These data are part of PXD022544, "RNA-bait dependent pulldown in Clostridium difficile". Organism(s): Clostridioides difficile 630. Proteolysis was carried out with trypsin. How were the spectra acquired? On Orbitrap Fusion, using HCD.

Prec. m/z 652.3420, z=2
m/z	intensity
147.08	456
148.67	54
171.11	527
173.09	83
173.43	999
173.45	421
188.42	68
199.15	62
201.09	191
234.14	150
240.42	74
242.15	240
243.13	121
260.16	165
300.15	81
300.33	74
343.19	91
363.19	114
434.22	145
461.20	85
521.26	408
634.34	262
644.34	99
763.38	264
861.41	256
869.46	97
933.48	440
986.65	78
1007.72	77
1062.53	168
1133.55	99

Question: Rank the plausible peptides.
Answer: GLAEGLEISAESK (almost certain)

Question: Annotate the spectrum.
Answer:
- b2, 171.11
- int AE-CO, 173.09
- int AE, 201.09
- y2, 234.14
- b3, 242.15
- int LE, 243.13
- int EGL, 300.15
- y3, 363.19
- y4, 434.22
- y5, 521.26
- y6, 634.34
- y7, 763.38
- y9, 933.48
- y10, 1062.53
- y11, 1133.55

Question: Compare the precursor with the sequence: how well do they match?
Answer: The m/z should be 652.3406 in theory, so the error is +2.1 ppm.

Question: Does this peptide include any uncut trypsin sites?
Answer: No.

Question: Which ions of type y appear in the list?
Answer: y2, y3, y4, y5, y6, y7, y9, y10 and y11.